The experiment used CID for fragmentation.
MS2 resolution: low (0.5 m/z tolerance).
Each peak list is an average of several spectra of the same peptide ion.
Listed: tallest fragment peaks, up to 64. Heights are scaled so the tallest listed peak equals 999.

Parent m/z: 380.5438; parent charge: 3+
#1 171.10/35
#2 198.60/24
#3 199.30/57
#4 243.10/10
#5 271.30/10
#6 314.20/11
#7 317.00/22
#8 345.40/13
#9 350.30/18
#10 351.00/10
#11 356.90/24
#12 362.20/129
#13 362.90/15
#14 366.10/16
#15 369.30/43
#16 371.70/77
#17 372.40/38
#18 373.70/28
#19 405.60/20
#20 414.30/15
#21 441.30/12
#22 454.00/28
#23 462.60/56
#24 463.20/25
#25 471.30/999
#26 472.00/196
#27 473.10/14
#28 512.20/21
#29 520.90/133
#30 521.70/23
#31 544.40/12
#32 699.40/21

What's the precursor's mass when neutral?
Using (m/z − 1.00728) × 3, the mass is 1138.610 Da.

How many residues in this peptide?
Length: 11 residues.

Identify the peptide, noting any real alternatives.
VVNQASHVSAK
Confidence: 0.99

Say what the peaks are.
699.40: y7
471.30: y9++ +NQ
520.90: y10++ +V
199.30: b2 +VV
512.20: b5 +NQA
171.10: a2

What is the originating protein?
Lactose operon repressor (lacI, P03023), residues 23 to 33.

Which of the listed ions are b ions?
b2 and b5.